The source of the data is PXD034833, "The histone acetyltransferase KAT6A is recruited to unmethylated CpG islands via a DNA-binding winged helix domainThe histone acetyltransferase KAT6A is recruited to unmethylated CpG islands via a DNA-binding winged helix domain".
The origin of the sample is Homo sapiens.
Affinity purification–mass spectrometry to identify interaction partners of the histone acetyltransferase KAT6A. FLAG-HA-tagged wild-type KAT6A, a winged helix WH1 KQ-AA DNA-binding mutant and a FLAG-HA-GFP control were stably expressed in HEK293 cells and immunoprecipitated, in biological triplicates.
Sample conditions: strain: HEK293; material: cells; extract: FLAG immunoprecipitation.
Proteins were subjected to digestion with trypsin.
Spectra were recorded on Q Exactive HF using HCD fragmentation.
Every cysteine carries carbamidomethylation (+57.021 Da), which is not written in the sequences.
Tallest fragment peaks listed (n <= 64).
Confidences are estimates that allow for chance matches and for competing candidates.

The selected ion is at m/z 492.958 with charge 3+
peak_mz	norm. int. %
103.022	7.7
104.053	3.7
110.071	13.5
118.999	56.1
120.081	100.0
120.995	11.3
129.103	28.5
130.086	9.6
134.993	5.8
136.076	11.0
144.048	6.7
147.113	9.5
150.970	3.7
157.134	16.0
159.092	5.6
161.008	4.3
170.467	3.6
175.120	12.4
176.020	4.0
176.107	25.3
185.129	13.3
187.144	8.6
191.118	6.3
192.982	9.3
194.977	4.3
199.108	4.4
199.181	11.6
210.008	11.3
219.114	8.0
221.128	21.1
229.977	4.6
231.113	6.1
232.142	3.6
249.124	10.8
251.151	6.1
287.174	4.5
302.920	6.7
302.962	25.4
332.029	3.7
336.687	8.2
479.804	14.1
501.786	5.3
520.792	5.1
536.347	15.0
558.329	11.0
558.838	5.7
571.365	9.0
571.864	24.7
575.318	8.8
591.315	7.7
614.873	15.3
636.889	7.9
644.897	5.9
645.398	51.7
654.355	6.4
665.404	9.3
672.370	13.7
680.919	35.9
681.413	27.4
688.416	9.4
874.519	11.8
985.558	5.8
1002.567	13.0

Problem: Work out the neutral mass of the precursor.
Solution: Taking the proton mass 1.00728 off the m/z and then multiplying by 3 gives 1475.852 Da.

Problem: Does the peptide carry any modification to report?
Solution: None to report.

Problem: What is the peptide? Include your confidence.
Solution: FTLLQSVHIYKK
Assignment confidence: 99%

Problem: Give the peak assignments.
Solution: 147.11 [y1] | 688.42 [y5] | 874.52 [y7] | 1002.57 [y8] | 501.79 [y8^2] | 558.33 [y9^2] | 614.87 [y10^2] | 665.40 [y11^2] | 249.12 [b2] | 129.10 [y1-H2O] | 130.09 [y1-NH3] | 985.56 [y8-NH3] | 231.11 [b2-H2O] | 672.37 [b6-H2O] | 221.13 [a2] | 110.07 [imm H] | 120.08 [imm F] | 136.08 [imm Y]